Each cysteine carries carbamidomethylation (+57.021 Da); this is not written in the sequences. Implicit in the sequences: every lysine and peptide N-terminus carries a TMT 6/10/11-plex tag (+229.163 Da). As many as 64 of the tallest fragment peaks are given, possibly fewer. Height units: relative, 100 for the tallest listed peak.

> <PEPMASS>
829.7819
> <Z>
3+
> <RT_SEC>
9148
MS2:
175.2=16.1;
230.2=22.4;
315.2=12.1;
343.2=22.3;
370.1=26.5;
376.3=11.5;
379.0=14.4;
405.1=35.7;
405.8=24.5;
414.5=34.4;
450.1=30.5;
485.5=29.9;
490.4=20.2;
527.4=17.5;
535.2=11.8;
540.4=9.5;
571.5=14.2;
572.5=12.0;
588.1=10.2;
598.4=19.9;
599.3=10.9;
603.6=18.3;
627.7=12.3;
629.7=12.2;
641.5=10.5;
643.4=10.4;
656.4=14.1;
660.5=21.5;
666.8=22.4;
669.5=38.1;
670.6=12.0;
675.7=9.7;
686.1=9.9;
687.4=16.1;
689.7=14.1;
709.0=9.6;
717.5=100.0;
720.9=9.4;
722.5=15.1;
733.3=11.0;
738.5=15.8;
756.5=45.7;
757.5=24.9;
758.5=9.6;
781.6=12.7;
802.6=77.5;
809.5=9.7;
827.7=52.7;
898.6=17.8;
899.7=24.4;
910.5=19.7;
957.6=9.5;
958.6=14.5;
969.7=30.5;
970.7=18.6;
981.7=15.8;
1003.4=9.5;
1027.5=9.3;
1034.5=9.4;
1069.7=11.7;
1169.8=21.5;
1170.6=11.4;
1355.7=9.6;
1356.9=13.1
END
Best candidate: LALAASAAAVDAGM[+15.9949]AMAGQSPVLR (50%); alternatively LALAASAAAVDAGMAM[+15.9949]AGQSPVLR (45%)
Protein: Polypyrimidine tract-binding protein 1 (PTBP1, P26599); Residues: 162-185; Species: Homo sapiens
Labelled peaks, assuming the first: [(175.2, "y1"), (315.2, "a1"), (343.2, "b1"), (379.0, "y7^2 or b6^2"), (414.5, "b2 or y8^2"), (450.1, "b8^2"), (527.4, "b3"), (571.5, "y5"), (598.4, "b4"), (641.5, "a5"), (656.4, "b13^2"), (669.5, "b5"), (670.6, "b5 iso1"), (720.9, "b14-H2O^2"), (738.5, "y7-H2O or b6-H2O"), (756.5, "y7 or b6"), (809.5, "y8-H2O or b7-H2O"), (827.7, "y8 or b7"), (898.6, "b8"), (958.6, "y9"), (969.7, "b9"), (970.7, "b9 iso1")]

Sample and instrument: The sample was sourced from Homo sapiens. The digesting enzyme was trypsin. Instrument: Orbitrap Fusion (fragmentation by HCD). Low-resolution MS/MS; allow 0.5 m/z on fragment masses.